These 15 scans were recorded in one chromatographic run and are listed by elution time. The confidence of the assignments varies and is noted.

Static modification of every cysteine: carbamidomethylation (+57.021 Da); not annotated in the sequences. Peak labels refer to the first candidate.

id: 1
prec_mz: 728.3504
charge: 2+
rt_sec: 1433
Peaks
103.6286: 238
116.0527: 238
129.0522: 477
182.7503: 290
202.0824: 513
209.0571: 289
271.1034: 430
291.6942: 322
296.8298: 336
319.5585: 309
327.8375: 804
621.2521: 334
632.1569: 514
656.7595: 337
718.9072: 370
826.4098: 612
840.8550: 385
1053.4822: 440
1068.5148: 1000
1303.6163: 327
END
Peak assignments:
* 202.0824 = b2
* 271.1034 = b3-H2O
* 826.4098 = y8
* 1068.5148 = y11
Proposed peptide: SNSVGGQGPATSHTR
Probability: 60%
Alternative assignments: n/a

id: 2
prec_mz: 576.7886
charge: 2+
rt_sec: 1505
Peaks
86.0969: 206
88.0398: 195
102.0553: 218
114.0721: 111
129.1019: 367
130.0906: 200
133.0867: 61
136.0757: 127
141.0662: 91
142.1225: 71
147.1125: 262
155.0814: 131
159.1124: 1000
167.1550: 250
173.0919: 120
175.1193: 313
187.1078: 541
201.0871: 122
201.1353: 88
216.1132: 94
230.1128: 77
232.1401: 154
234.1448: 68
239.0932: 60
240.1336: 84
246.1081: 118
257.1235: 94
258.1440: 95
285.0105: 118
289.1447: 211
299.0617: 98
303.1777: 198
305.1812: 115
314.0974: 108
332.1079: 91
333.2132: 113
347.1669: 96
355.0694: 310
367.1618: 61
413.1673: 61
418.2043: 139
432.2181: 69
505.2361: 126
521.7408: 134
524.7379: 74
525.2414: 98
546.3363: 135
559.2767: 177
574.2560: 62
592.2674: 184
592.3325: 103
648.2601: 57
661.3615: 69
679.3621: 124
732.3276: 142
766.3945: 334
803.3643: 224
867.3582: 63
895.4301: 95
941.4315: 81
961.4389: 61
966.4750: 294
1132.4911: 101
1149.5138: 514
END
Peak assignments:
* 86.0969 = immonium L/I
* 102.0553 = immonium E
* 129.1019 = y1-H2O
* 147.1125 = y1
* 159.1124 = a2
* 187.1078 = b2
* 234.1448 = y2
* 240.1336 = b3-H2O
* 258.1440 = b3
* 305.1812 = y3
* 592.3325 = y6
* 679.3621 = y7
* 766.3945 = y8
* 895.4301 = y9
* 966.4750 = y10
Proposed peptide: SVAESSSSIASK
Probability: 99%
Alternative assignments: n/a
Chemical formula: C46H81N13O21; Share of listed intensity explained: 38%; Source protein: Uncharacterized protein (LOC112291606, A0A2K1JIU1); Order taken from the database: S1-V2, S7-I9

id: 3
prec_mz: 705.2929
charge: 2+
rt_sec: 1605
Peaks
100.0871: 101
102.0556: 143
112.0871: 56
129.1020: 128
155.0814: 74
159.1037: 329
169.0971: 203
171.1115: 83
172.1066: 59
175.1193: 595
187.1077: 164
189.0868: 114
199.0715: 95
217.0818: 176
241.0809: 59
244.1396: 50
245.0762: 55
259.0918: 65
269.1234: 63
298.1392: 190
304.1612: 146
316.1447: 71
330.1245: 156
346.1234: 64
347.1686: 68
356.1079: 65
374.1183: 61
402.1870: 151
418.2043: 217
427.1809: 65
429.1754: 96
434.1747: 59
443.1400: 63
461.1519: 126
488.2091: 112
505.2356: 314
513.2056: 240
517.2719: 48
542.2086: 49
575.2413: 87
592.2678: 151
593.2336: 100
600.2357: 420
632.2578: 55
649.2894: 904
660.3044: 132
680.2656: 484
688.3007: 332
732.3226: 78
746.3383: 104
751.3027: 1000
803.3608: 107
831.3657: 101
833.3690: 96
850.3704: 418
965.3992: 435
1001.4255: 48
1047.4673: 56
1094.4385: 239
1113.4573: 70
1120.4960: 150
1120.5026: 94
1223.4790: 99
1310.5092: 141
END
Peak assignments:
* 102.0556 = immonium E
* 112.0871 = immonium R-NH3
* 169.0971 = b2-H2O
* 171.1115 = int(VA)
* 175.1193 = y1
* 187.1077 = b2
* 189.0868 = int(SE-CO)
* 199.0715 = int(SE-H2O)
* 217.0818 = int(SE)
* 241.0809 = int(EE-H2O)
* 245.0762 = int(ED)
* 259.0918 = int(EE)
* 298.1392 = b3-H2O
* 304.1612 = y2
* 346.1234 = int(SEE)
* 356.1079 = int(EED-H2O)
* 374.1183 = int(EED)
* 427.1809 = b4-H2O
* 461.1519 = int(SEED)
* 542.2086 = b5-H2O
* 593.2336 = y4
* 680.2656 = y5
* 751.3027 = y6
* 850.3704 = y7
* 965.3992 = y8
* 1094.4385 = y9
* 1223.4790 = y10
* 1310.5092 = y11
Proposed peptide: VSEEDVASCEER
Probability: 90%
Alternative assignments: n/a
Chemical formula: C54H88N16O26S; Share of listed intensity explained: 50%; Source protein: S1 motif domain-containing protein (LOC112280420, A0A2K1KWW6); Order taken from the database: C9-E10

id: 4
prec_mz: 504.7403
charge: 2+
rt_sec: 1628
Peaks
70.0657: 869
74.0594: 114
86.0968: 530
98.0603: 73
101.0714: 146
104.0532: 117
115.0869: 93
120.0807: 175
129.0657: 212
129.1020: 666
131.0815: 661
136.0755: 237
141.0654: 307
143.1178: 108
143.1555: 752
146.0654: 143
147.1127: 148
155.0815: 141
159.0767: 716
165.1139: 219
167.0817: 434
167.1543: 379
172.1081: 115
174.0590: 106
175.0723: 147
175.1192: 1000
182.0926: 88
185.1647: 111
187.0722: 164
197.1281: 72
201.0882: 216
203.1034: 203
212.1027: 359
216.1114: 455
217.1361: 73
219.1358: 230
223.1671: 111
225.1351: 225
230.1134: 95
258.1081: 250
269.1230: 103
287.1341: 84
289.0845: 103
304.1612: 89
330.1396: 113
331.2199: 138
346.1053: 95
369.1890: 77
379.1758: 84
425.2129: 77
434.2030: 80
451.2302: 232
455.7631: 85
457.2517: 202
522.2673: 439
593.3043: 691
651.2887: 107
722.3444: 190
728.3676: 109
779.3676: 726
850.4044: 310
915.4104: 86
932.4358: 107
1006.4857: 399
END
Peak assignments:
* 120.0807 = immonium F
* 131.0815 = a2
* 141.0654 = b2-H2O
* 159.0767 = b2
* 175.1192 = y1
* 212.1027 = b3-H2O
* 230.1134 = b3
* 258.1081 = int(AGE)
* 269.1230 = b4-H2O
* 287.1341 = b4
* 304.1612 = y2
* 434.2030 = y3-NH3
* 451.2302 = y3
* 522.2673 = y4
* 593.3043 = y5
* 722.3444 = y6
* 779.3676 = y7
* 850.4044 = y8
Proposed peptide: ASAGEAAFER
Probability: 99%
Alternative assignments: n/a
Chemical formula: C42H65N13O16; Share of listed intensity explained: 41%; Source protein: Coatomer subunit epsilon (LOC112284100, A9RK76); Order taken from the database: A1-S2

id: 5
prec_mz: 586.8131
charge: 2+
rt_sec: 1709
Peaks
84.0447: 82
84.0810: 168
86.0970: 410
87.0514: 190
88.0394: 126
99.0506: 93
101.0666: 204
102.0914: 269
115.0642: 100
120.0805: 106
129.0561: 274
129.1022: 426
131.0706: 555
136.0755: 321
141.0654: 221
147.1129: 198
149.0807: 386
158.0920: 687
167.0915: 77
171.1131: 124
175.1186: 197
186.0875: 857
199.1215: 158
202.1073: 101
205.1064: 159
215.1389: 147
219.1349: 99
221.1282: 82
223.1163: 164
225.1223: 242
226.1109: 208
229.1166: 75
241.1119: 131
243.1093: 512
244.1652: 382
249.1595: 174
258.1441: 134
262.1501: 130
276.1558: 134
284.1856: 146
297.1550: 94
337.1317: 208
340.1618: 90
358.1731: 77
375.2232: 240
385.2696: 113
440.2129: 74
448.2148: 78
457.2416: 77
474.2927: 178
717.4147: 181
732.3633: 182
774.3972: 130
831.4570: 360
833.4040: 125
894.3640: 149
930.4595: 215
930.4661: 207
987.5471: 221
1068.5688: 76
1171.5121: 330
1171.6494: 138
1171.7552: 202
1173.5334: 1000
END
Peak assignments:
* 84.0447 = immonium E-H2O
* 84.0810 = immonium K-NH3
* 129.1022 = y1-H2O
* 147.1129 = y1
* 158.0920 = a2
* 186.0875 = b2
* 243.1093 = b3
* 258.1441 = y2-H2O
* 276.1558 = y2
* 358.1731 = int(VNGS)
* 375.2232 = y3
* 474.2927 = y4
* 717.4147 = y7
* 831.4570 = y8
* 987.5471 = y10
Proposed peptide: NAGVNGSVVVEK
Probability: 90%
Alternative assignments: n/a
Chemical formula: C49H85N15O18; Share of listed intensity explained: 32%; Order taken from the database: N1-A2, G6-V8

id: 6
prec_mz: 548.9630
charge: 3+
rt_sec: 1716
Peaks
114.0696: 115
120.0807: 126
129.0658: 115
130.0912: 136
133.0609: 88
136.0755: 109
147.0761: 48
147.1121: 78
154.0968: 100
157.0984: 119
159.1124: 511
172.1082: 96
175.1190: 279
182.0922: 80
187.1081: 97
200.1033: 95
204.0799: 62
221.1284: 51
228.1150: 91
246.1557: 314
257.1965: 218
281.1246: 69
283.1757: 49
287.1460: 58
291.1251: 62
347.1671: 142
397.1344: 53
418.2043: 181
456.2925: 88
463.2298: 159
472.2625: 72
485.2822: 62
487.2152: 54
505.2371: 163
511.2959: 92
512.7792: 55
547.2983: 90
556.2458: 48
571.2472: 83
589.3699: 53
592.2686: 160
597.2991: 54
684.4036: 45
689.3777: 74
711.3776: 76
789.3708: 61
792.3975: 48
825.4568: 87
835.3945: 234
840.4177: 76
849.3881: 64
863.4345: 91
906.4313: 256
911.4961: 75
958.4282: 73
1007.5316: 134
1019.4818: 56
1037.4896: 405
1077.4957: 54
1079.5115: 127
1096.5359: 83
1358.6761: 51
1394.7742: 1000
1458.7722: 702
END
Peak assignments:
* 159.1124 = a2
* 175.1190 = y1
* 187.1081 = b2
* 456.2925 = y4-CH4SO
* 684.4036 = y6-CH4SO
* 863.4345 = y7
* 1394.7742 = y12-CH4SO
* 1458.7722 = y12
Proposed peptide: SVPVRKDDEVM[Oxidation]VVR
Probability: 60%
Alternative assignments: n/a

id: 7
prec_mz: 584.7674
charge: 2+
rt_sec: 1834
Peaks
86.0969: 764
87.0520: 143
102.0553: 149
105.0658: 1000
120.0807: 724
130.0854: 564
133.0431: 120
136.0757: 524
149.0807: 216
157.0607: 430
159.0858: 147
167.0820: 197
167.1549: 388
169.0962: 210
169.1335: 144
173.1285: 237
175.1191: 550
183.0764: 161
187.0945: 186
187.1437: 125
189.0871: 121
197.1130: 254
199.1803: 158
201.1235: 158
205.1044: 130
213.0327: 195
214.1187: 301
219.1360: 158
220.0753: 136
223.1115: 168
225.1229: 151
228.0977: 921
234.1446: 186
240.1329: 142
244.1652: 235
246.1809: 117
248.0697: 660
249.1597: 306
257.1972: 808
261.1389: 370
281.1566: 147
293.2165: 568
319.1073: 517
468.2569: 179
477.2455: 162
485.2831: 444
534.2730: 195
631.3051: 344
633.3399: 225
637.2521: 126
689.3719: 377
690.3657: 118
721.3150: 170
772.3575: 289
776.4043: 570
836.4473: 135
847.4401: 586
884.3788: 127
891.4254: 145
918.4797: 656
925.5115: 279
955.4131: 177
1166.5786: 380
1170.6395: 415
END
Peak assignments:
* 102.0553 = immonium E
* 130.0854 = y1-NH3
* 136.0757 = immonium Y
* 214.1187 = b2
* 234.1446 = y2
* 477.2455 = y4
* 721.3150 = y6
* 884.3788 = y7
* 955.4131 = y8
Proposed peptide: VNAYDEGWSK
Probability: 90%
Alternative assignments: n/a
Chemical formula: C52H73N13O18; Share of listed intensity explained: 12%; Source protein: DUF1118 domain-containing protein (LOC112276765, A0A2K1IF16); Order taken from the database: V1-N2, D5-E6, G7-W8, S9-K10

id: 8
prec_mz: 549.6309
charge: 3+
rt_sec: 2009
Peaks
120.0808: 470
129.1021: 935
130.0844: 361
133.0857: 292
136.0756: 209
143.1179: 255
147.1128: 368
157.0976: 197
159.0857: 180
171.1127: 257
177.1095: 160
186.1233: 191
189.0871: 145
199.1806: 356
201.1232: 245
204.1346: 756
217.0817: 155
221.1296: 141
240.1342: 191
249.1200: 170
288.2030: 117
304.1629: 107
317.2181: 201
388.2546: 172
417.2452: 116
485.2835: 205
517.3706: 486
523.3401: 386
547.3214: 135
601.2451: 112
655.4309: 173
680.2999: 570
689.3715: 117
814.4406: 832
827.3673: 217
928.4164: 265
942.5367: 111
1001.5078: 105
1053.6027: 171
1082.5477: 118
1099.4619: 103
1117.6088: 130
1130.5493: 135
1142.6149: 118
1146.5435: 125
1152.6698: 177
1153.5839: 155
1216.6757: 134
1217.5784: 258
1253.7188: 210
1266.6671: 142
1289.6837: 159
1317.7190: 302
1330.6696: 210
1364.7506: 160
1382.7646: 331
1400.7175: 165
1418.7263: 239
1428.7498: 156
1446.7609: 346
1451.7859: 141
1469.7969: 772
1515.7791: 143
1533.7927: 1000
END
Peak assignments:
* 129.1021 = y1-H2O
* 130.0844 = y1-NH3
* 147.1128 = y1
* 186.1233 = y2-H2O
* 201.1232 = b2
* 204.1346 = y2
* 317.2181 = y3
* 388.2546 = y4
* 1053.6027 = y10-CH4SO
* 1117.6088 = y10
* 1152.6698 = y11-CH4SO
* 1216.6757 = y11
* 1253.7188 = y12-CH4SO
* 1266.6671 = b12-CH4SO
* 1317.7190 = y12
* 1330.6696 = b12
* 1382.7646 = y13-CH4SO
* 1428.7498 = y13-H2O
* 1446.7609 = y13
* 1469.7969 = y14-CH4SO
* 1515.7791 = y14-H2O
* 1533.7927 = y14
Proposed peptide: ISETVM[Oxidation]SRPLEAIGK
Probability: 99%
Alternative assignments: n/a
Chemical formula: C70H123N19O24S; Share of listed intensity explained: 45%; Source protein: Prolyl endopeptidase (LOC112289886, A0A2K1JRJ6); Order taken from the database: M6-E11

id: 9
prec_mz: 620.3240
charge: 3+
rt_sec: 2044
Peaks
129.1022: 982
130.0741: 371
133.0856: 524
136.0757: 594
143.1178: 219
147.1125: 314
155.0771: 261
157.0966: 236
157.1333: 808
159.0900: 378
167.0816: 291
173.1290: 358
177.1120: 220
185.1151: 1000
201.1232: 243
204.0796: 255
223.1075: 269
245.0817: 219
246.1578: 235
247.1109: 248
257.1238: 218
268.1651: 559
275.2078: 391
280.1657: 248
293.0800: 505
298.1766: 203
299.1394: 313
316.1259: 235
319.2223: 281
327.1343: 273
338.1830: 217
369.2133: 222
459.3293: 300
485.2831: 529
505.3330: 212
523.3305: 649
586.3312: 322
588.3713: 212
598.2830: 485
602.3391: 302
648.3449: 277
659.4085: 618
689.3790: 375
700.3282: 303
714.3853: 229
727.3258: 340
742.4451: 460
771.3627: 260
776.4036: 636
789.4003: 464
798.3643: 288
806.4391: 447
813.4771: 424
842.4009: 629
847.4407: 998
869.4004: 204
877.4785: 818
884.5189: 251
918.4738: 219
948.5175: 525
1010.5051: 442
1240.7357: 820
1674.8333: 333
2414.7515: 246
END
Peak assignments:
* 129.1022 = y1-H2O
* 147.1125 = y1
* 157.1333 = a2
* 275.2078 = y2
* 280.1657 = int(PSL-H2O)
* 298.1766 = int(PSL)
* 369.2133 = b4
* 459.3293 = y4
* 588.3713 = y5
* 598.2830 = int(PSLAND)
* 659.4085 = y6
* 742.4451 = y7-CH4SO
* 789.4003 = y15²⁺
* 806.4391 = y7
* 813.4771 = y8-CH4SO
* 877.4785 = y8
* 884.5189 = y9-CH4SO
* 948.5175 = y9
* 1674.8333 = y16
Proposed peptide: IAPSLANDEAAM[Oxidation]AEAIKK
Probability: 99%
Alternative assignments: n/a
Chemical formula: C79H135N21O28S; Share of listed intensity explained: 34%; Source protein: Uncharacterized protein (LOC112273014, A0A2K1IVI0); Order taken from the database: I1-A2, L5-E9, A15-I16

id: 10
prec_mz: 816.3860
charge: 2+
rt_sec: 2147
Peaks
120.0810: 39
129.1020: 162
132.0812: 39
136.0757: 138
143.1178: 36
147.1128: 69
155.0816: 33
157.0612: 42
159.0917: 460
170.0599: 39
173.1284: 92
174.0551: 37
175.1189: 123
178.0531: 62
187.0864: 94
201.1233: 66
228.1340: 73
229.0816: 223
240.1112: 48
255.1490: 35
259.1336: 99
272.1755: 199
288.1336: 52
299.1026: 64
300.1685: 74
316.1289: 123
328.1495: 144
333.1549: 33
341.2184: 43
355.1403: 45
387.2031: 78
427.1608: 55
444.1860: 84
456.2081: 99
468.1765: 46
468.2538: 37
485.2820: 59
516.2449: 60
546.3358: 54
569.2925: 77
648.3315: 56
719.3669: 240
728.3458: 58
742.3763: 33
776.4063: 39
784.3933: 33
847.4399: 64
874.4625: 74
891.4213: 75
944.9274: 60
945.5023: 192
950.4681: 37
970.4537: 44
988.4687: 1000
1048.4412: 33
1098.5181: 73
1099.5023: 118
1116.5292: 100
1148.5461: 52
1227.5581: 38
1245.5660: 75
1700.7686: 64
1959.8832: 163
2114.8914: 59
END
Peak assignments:
* 155.0816 = int(PG)
* 159.0917 = immonium W
* 173.1284 = a2
* 175.1189 = y1
* 201.1233 = b2
* 272.1755 = int(LW-CO)
* 288.1336 = int(WE-CO)
* 300.1685 = int(LW)
* 316.1289 = int(WE)
* 387.2031 = b3
* 444.1860 = int(WEQ)
* 516.2449 = b4
* 648.3315 = y6
* 719.3669 = y7
* 891.4213 = y9
* 970.4537 = y10-H2O
* 988.4687 = y10
* 1098.5181 = y11-H2O
* 1099.5023 = y11-NH3
* 1116.5292 = y11
* 1227.5581 = y12-H2O
* 1245.5660 = y12
Proposed peptide: SLWEQPGDAGSISER
Probability: 99%
Alternative assignments: n/a
Chemical formula: C69H106N20O26; Share of listed intensity explained: 52%; Source protein: GIY-YIG domain-containing protein (LOC112290465, A0A2K1JMW9); Order taken from the database: S1-L2, G7-D8, G10-E14

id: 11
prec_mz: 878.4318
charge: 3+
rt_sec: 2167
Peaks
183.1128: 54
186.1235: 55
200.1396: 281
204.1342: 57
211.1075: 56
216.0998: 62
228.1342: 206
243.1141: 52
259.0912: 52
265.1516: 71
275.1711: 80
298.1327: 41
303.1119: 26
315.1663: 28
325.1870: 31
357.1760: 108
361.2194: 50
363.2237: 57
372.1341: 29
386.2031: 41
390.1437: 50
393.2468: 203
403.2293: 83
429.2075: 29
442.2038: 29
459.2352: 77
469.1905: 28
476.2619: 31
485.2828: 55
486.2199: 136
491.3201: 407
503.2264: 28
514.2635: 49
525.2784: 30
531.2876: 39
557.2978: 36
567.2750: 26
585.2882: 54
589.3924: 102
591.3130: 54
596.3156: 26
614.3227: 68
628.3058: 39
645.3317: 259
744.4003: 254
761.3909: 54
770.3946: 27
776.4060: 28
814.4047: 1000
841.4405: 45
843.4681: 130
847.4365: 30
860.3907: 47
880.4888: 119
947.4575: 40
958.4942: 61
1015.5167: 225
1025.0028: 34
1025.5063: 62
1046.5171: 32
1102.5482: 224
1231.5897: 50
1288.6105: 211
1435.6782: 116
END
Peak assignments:
* 186.1235 = y2-H2O
* 200.1396 = a2
* 204.1342 = y2
* 211.1075 = b2-NH3
* 228.1342 = b2
* 259.0912 = int(EE)
* 275.1711 = y3
* 357.1760 = b3
* 386.2031 = y4-NH3
* 403.2293 = y4
* 442.2038 = int(NQQA)
* 469.1905 = b4-NH3
* 486.2199 = b4
* 514.2635 = y5-NH3
* 531.2876 = y5
* 567.2750 = b5-H2O
* 585.2882 = b5
* 628.3058 = y6-NH3
* 645.3317 = y6
* 744.4003 = y7
* 841.4405 = b8
* 843.4681 = y8
* 958.4942 = y9
* 1015.5167 = y10
* 1025.0028 = y21²⁺
* 1025.5063 = y21²⁺ iso1
* 1102.5482 = y11
* 1231.5897 = y12
* 1288.6105 = y13
* 1435.6782 = y14
Proposed peptide: NLEEVGKAGQTAFGESGDVVNQQAGK
Probability: 99%
Alternative assignments: n/a
Chemical formula: C110H177N33O42; Share of listed intensity explained: 50%; Source protein: NAD(P)-binding domain-containing protein (LOC112292593, A0A7I4F661); Order taken from the database: N1-L2, G6-A8, G9-A12, G25-K26

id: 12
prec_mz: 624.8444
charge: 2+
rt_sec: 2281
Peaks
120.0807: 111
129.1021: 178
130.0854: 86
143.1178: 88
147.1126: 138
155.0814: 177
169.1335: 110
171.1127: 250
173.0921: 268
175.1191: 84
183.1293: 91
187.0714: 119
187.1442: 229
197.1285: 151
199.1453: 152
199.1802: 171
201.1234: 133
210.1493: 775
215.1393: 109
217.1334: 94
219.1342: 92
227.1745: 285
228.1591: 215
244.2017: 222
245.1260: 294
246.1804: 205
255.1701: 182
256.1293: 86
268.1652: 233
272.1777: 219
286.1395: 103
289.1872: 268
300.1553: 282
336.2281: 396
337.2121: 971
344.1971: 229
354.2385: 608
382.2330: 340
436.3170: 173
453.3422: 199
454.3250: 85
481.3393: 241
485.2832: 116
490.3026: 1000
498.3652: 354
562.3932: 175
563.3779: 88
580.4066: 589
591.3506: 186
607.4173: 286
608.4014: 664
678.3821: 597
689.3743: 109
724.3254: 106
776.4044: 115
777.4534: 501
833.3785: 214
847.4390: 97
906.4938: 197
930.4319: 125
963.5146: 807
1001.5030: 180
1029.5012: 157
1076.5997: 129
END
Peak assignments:
* 120.0807 = immonium F
* 129.1021 = y1-H2O
* 130.0854 = y1-NH3
* 147.1126 = y1
* 155.0814 = b2-H2O
* 173.0921 = b2
* 246.1804 = y2
* 268.1652 = b3-H2O
* 286.1395 = int(GEV)
* 300.1553 = int(LGE)
* 344.1971 = int(PFV)
* 490.3026 = y4
* 591.3506 = y5
* 678.3821 = y6
* 777.4534 = y7
* 906.4938 = y8
* 963.5146 = y9
* 1076.5997 = y10
Proposed peptide: ATLGEVSTPFVK
Probability: 99%
Alternative assignments: n/a
Chemical formula: C57H93N13O18; Share of listed intensity explained: 33%; Source protein: Coatomer subunit alpha (LOC112283206, A9SK16); Order taken from the database: A1-T2, P9-F10

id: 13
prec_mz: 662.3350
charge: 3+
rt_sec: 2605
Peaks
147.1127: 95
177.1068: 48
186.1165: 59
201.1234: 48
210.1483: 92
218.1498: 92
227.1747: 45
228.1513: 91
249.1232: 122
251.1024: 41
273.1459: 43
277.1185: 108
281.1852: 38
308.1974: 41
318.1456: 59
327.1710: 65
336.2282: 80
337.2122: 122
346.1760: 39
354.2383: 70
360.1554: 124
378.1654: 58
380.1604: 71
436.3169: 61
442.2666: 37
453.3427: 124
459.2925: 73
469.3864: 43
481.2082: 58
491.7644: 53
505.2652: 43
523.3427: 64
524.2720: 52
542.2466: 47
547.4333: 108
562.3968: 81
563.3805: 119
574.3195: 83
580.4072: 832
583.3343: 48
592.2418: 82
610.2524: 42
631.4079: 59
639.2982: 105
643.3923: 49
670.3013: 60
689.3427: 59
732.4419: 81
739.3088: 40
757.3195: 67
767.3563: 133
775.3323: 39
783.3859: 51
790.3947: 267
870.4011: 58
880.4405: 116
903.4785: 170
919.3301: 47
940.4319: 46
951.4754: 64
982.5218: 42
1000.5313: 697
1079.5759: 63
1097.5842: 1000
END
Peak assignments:
* 147.1127 = y1
* 201.1234 = y2-NH3
* 218.1498 = y2
* 249.1232 = a2
* 251.1024 = int(SY)
* 277.1185 = b2
* 308.1974 = int(LPP)
* 360.1554 = b3-H2O
* 378.1654 = b3
* 442.2666 = y4-NH3
* 459.2925 = y4
* 491.7644 = y9-H2O²⁺
* 524.2720 = int(PPLTD)
* 542.2466 = int(PLTDD)
* 574.3195 = y5
* 639.2982 = int(PPLTDD)
* 670.3013 = int(PLTDDQ)
* 689.3427 = y6
* 757.3195 = b6-H2O
* 775.3323 = b6
* 790.3947 = y7
* 870.4011 = b7-H2O
* 903.4785 = y8
* 982.5218 = y9-H2O
* 1000.5313 = y9
* 1079.5759 = y10-H2O
* 1097.5842 = y10
Proposed peptide: FETFSYLPPLTDDQIAK
Probability: 99%
Alternative assignments: n/a
Chemical formula: C93H137N19O29; Share of listed intensity explained: 53%; Order taken from the database: F1-E2, F4-Y6, Q14-I15

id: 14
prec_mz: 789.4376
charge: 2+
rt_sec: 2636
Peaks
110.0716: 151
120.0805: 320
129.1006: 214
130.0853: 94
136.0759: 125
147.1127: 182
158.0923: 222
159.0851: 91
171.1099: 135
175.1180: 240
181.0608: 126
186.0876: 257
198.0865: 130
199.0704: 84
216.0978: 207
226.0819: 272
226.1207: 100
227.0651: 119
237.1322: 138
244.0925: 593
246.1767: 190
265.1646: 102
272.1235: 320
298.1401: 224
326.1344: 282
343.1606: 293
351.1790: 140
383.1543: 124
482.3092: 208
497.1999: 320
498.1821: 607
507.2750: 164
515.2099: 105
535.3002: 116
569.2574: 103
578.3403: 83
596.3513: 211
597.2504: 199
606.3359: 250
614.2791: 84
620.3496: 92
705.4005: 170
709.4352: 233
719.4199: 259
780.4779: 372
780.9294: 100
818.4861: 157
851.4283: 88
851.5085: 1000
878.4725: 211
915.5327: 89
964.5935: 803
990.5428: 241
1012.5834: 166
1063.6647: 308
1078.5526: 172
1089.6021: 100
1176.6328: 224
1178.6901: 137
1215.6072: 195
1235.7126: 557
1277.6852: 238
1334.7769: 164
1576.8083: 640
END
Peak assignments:
* 110.0716 = immonium H
* 129.1006 = y1-H2O
* 130.0853 = y1-NH3
* 147.1127 = y1
* 216.0978 = a2
* 226.0819 = b2-H2O
* 227.0651 = b2-NH3
* 237.1322 = int(HV)
* 244.0925 = b2
* 272.1235 = int(DVG)
* 326.1344 = b3-NH3
* 343.1606 = b3
* 351.1790 = int(NHV)
* 383.1543 = b4-NH3
* 482.3092 = y4
* 497.1999 = b5-H2O
* 498.1821 = b5-NH3
* 515.2099 = b5
* 596.3513 = y5
* 597.2504 = b6-NH3
* 614.2791 = b6
* 709.4352 = y6
* 780.4779 = y7
* 780.9294 = prec-NH3²⁺
* 851.4283 = b9-H2O
* 851.5085 = y8
* 964.5935 = y9
* 1063.6647 = y10
* 1078.5526 = b11-H2O
* 1178.6901 = y11
* 1215.6072 = b12-H2O
* 1235.7126 = y12
* 1334.7769 = y13
Proposed peptide: QDVGDVLAALNHVVK
Probability: 99%
Alternative assignments: n/a
Chemical formula: C69H116N20O22; Share of listed intensity explained: 61%; Source protein: Prolyl endopeptidase (LOC112289886, A0A2K1JRJ6); Order taken from the database: Q1-D2, H12-V14

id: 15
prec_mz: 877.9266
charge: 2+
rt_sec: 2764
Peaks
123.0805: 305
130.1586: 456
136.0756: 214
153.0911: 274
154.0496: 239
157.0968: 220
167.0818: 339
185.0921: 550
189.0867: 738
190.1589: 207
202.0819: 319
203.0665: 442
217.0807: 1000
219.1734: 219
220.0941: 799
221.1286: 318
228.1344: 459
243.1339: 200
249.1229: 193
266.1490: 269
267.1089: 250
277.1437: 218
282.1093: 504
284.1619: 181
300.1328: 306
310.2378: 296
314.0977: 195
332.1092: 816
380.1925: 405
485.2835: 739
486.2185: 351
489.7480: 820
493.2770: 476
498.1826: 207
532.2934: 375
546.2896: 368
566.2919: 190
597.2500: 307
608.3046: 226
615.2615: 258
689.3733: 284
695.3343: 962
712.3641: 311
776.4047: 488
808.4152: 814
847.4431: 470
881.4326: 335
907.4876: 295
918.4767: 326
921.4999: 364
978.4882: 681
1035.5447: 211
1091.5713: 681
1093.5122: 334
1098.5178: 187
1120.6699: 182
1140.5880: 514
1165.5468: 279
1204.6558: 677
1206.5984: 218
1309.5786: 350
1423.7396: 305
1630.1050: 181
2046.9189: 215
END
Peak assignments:
* 189.0867 = a2
* 202.0819 = y2-H2O
* 203.0665 = y2-NH3
* 217.0807 = b2
* 220.0941 = y2
* 266.1490 = int(PSV-H2O)
* 284.1619 = int(PSV)
* 314.0977 = b3-H2O
* 332.1092 = b3
* 380.1925 = int(IHE)
* 486.2185 = int(PSVSD)
* 493.2770 = int(IIHE)
* 498.1826 = b5-H2O
* 597.2500 = b6-H2O
* 615.2615 = b6
* 695.3343 = y6-NH3
* 712.3641 = y6
* 808.4152 = y7-NH3
* 921.4999 = y8-NH3
* 1035.5447 = y9-H2O
* 1140.5880 = y10
* 1309.5786 = b12
* 1423.7396 = y13
Proposed peptide: SEDPSVSDIIHEIINS
Probability: 90%
Alternative assignments: n/a
Chemical formula: C74H119N19O30; Share of listed intensity explained: 43%; Source protein: Coatomer subunit gamma (LOC112293717, A0A2K1J895); Order taken from the database: S1-E2, P4-V6, S7-I10, H11-E12, N15-S16

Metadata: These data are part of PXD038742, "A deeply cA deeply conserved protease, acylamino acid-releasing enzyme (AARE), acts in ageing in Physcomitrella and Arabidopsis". Protonema extracts; anti-GFP (GFP-Trap) immunoprecipitation of Citrine-tagged AARE; SDS-PAGE band excision or on-bead trypsin digestion, C18 StageTips; nanoLC-MS/MS on Orbitrap Q Exactive Plus; Mascot and MaxQuant label-free quantification. Sample details: organism: Physcomitrella patens. Peptides were generated by digestion with trypsin.